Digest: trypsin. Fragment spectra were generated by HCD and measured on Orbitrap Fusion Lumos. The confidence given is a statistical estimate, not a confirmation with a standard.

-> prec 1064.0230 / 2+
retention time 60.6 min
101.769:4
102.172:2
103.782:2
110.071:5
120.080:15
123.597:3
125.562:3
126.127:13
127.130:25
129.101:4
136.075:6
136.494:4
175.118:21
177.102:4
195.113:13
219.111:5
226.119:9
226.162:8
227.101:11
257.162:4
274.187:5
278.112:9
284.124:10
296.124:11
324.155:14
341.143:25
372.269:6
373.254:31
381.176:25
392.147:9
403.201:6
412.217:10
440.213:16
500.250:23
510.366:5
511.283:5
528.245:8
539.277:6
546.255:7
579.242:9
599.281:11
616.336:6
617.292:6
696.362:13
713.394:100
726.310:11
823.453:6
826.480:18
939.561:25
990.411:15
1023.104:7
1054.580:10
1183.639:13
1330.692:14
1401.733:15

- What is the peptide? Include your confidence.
  (-17.03)-QSPPEGFAFEDLLPGADVVR
Confidence: 99%

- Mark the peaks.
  {"y7": 713.394, "y3": 373.254, "y9": 939.561, "internal-PGAD": 341.143, "internal-PPEG": 381.176, "y1": 175.118, "y8": 826.480, "internal-PGADV": 440.213, "imm(F)": 120.080, "y13": 1401.733, "internal-PPE": 324.155, "y12": 1330.692, "internal-PP": 195.113, "y7-NH3": 696.362, "y11": 1183.639, "b7": 726.310, "internal-PPEGFA": 599.281, "b3": 296.124, "internal-PE": 227.101, "internal-PEG": 284.124, "y10": 1054.580, "b6": 579.242, "internal-PGA": 226.119, "b3-H2O": 278.112, "internal-FED": 392.147, "internal-PPEGF": 528.245, "y6": 616.336, "y2": 274.187, "internal-FA": 219.111, "y2-NH3": 257.162}

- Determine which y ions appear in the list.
  y1, y2, y3, y6, y7, y8, y9, y10, y11, y12 and y13.

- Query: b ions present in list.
  b3, b6 and b7.

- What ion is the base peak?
  The peak at m/z 713.394 belongs to y7, i.e. the last 7 residues (PGADVVR), charge 1+.